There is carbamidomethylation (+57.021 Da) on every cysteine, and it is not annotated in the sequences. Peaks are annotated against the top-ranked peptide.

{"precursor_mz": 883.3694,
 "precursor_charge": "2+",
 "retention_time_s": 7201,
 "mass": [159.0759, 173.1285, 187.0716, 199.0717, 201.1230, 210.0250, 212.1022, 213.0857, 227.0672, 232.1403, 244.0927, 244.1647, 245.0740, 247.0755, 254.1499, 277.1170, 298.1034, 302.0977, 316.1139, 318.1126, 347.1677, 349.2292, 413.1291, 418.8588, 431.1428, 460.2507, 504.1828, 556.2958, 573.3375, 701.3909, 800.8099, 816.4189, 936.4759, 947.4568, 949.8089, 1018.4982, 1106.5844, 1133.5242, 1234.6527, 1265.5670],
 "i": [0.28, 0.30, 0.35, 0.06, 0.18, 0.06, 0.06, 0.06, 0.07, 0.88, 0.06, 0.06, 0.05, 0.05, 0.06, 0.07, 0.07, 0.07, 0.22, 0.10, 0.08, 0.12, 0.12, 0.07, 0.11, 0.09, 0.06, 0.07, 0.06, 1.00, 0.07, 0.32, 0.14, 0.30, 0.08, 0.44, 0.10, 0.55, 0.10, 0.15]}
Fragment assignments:
a2	159.0759
b2	187.0716
y2	232.1403
internal DGA	244.0927
internal MD	247.0755
b3-H2O	298.1034
b3	316.1139
internal DAM	318.1126
y3	347.1677
b4-H2O	413.1291
b4	431.1428
y4	460.2507
y5	573.3375
y7	701.3909
y8	816.4189
y9	947.4568
y10	1018.4982
y11	1133.5242
Shortlist:
* DAEDAMDAMDGALLDGR - low, 50%
* DAEDAMDAMDGAILDGR - low, 50%
Mass alone cannot separate the I and L versions.

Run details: The enzyme used for digestion was trypsin. The data come from Q Exactive.